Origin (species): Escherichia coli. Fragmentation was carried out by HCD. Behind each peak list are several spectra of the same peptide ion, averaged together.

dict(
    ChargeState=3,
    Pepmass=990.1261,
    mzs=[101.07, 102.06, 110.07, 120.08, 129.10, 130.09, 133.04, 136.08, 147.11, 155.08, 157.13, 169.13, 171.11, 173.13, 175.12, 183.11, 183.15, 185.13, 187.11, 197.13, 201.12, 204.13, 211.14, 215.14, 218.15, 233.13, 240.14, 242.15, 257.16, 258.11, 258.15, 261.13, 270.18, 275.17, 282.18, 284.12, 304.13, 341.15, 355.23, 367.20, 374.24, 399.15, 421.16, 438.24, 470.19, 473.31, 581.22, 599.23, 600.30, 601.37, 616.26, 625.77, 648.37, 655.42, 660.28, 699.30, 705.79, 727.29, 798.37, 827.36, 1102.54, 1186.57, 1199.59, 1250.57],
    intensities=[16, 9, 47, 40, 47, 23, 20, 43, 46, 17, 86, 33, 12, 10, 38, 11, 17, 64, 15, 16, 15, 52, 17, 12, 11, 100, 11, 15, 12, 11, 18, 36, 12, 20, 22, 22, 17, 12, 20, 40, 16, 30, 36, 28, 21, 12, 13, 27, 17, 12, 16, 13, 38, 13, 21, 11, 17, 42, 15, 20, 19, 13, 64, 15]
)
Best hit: M[+15.9949]IC[+57.0215]YGASSHNLC[+57.0215]FLVPGEDAEQVVQK (90%)
Elemental formula: C127H198N34O42S3 | Share of listed intensity explained: 50% | Bond coverage: 11 of 25 | Protein match: Lysine-sensitive aspartokinase 3 (lysC, P08660) | Order not fixed by the main ion series: M1-I2, Y4-L11, F13-V15, G17-E21
Fragment ions:
Imm-Q 101.07
Imm-E 102.06
Imm-H 110.07
Imm-F 120.08
y1-H2O 129.10
y1-NH3 130.09
Imm-C(cam) 133.04
Imm-Y 136.08
y1 147.11
b2-CH4SO 197.13
a2 233.13
y2-H2O 257.16
y2-NH3 258.15
b2 261.13
y2 275.17
int. PGE 284.12
y3 374.24
int. PGED 399.15
b3 421.16
int. PGEDA 470.19
y4 473.31
int. PGEDAE 599.23
y11++ 600.30
y5 601.37
b11++ 625.77
b12++ 705.79
y10 1102.54
y11 1199.59